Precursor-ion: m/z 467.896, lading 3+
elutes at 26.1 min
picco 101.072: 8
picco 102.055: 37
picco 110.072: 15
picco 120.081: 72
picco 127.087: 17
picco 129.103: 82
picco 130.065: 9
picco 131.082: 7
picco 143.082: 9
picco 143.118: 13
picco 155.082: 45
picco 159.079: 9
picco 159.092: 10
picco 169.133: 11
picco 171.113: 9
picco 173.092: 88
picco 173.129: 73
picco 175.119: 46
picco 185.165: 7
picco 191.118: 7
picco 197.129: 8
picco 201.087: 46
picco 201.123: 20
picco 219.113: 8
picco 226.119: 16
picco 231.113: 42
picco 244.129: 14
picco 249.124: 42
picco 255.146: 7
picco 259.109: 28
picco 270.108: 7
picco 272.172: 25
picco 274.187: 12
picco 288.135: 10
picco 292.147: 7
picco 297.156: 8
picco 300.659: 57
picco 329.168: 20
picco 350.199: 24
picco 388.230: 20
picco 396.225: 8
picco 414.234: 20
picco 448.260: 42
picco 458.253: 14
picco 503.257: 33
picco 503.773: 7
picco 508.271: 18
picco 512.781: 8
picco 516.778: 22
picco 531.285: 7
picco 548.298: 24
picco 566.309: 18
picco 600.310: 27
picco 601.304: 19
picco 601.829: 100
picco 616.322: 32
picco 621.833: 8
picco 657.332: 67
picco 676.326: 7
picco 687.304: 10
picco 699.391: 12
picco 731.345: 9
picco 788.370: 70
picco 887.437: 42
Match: AEADKVGDGTWPR (confidence 0.99)
Modifications: none | Chemical formula: C60H92N18O21 | Calculated mass: 1400.6684 Da | Backbone bonds with an ion: 9 of 12 | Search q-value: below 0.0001 | Residues the ladder does not order: A1-E2, A3-D4, G9-T10
Labelled peaks:
ion	m/z
imm E	102.055
imm W	159.092
a2	173.092
y1	175.119
b2	201.087
a3	244.129
b5-H2O(2+)	249.124
y2-NH3	255.146
y2	272.172
internal-ADKV	414.234
y3	458.253
y9(2+)	508.271
y11(2+)	601.304
y5	616.322
y6	731.345
y7	788.370
y8	887.437

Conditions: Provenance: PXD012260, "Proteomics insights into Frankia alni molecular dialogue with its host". This sample is of Frankia alni ACN14a origin. The sample: strain: ACN14a. Enzyme: trypsin. Instrument for these spectra: Q Exactive.